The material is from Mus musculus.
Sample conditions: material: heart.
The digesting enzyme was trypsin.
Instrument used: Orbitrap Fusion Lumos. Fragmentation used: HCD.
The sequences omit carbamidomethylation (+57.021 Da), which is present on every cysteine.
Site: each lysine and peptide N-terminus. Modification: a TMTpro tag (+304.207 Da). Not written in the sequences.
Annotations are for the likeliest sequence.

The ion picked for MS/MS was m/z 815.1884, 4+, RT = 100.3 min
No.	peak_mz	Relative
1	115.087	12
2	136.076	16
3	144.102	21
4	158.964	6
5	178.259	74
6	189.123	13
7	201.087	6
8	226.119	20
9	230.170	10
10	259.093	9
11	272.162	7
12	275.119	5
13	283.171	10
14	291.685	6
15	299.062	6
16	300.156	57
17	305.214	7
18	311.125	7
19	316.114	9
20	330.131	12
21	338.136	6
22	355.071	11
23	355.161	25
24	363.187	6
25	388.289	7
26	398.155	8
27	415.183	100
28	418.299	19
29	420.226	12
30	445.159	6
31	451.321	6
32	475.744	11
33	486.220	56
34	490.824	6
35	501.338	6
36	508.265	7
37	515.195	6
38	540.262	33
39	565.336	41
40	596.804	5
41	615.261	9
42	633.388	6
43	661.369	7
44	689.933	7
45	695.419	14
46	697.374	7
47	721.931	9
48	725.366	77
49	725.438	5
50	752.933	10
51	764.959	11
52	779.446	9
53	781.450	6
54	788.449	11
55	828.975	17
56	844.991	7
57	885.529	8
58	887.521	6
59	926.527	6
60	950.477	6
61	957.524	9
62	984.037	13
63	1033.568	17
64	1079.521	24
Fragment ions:
| m/z | ion |
|---|---|
| 311.125 | y2 +YE |
| 957.524 | y5 +KDV |
| 695.419 | y6++ +K |
| 752.933 | y7++ +D |
| 788.449 | y8++ +A |
| 844.991 | y9++ +I |
| 926.527 | y10++ +Y |
| 984.037 | y11++ +D |
| 1033.568 | y12++ +V |
| 418.299 | b1 +L |
| 565.336 | b2 +M[+15.9949] |
| 725.366 | b3 +C |
| 950.477 | b5 +PQ |
| 1079.521 | b6 +E |
| 779.446 | y8-H2O++ |
| 501.338 | b2-CH4SO |
| 661.369 | b3-CH4SO |
| 697.374 | a3 |
| 300.156 | IAD internal |
| 355.161 | PQE internal |
| 515.195 | CPQE internal |
| 136.076 | imm Y |
| 305.214 | cleaved tag |
Potential peptides:
1. LM[+15.9949]CPQEIVDYIADKKDVYE (0.99)
Mods: oxidation on M2
Error: +2.0 ppm
Explained intensity: 40%
Bond coverage: 14 of 18
Species: Mus musculus
Precursor neutral mass: 3256.724 Da
Order taken from the database: P4-Q5, K15-V17, Y18-E19